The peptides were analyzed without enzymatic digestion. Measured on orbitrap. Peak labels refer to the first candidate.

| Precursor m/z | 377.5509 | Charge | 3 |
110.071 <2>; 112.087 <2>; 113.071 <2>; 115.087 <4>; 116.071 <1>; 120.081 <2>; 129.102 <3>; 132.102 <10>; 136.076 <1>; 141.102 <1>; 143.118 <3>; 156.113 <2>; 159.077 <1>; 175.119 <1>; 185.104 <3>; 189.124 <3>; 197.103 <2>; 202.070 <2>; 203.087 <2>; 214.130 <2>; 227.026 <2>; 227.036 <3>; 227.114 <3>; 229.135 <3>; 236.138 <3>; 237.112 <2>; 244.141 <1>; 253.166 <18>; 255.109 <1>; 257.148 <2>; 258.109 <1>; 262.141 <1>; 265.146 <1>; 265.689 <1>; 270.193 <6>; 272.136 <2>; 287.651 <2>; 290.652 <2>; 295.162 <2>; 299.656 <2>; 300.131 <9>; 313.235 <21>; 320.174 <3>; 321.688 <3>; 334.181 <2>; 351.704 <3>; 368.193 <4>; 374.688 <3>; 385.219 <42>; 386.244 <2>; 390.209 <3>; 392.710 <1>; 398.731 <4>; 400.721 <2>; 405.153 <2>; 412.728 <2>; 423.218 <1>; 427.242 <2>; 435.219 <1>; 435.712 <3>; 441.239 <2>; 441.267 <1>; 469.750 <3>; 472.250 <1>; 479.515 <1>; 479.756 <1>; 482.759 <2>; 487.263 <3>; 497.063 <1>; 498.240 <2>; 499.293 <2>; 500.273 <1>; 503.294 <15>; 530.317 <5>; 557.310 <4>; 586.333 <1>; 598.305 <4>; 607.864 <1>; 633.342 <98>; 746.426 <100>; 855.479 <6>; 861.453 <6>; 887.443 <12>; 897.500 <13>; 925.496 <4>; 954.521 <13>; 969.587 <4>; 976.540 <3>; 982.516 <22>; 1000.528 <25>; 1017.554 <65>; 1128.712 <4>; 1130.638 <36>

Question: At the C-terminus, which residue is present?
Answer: Leucine or isoleucine, i.e. L/I.

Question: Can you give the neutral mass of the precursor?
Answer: Subtract 1.00728 from the m/z and multiply the result by 3: 1129.631 Da.

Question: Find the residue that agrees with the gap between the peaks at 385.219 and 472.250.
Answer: The gap comes to 87.031. The residue that fits is serine (S), residue mass 87.032.

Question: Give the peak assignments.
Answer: y1 +L (132.102), y2 +G (189.124), y5 +GRT (503.294), y7 +SR (746.426), y8 +D (861.453), y9 +R (1017.554), b2 +IR (270.193), b3 +D (385.219), b4 +S (472.250), b9^2+ (500.273), y6-17^2+ (321.688), y9-17 (1000.528), b2-17 (253.166), b3-17 (368.193), b6-18^2+ (334.181), b7-17^2+ (412.728), b8-17 (925.496), b9-17 (982.516), parent (1130.638), internal-TG (159.077), internal-RG (214.130), internal-SR (244.141), internal-RD (272.136), imm R-17 (112.087)

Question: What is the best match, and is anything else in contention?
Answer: {"IRDSRGRTGL": "firm, 99%"}

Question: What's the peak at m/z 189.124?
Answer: At m/z 189.124 the ion is y2, which denotes the last 2 residues (GL), charge 1+.